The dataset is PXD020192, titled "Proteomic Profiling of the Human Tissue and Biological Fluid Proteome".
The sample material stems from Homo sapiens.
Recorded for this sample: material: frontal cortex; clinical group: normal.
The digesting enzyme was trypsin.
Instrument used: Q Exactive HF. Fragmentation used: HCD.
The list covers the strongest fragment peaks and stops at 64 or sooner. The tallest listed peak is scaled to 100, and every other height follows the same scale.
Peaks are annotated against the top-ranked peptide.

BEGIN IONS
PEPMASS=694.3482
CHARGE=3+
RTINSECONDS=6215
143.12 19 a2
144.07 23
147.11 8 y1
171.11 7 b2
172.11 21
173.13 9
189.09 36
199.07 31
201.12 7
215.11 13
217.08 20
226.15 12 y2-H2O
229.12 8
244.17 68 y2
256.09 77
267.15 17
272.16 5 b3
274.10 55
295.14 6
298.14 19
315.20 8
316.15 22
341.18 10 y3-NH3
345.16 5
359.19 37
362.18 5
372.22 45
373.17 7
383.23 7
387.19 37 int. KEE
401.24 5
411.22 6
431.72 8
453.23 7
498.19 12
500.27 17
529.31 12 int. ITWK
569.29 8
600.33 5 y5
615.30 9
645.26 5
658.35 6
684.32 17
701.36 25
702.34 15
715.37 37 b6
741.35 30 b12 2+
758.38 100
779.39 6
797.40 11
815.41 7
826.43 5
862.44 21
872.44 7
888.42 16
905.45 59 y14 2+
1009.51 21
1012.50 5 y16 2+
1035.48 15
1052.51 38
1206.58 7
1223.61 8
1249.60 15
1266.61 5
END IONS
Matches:
* GITWKEETLMEYLENPK	90%
Mods: none
Mass error: +2.0 ppm
Bond coverage: 7 of 16
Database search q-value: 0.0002
Species: Equus caballus
Measured neutral mass: 2080.023 Da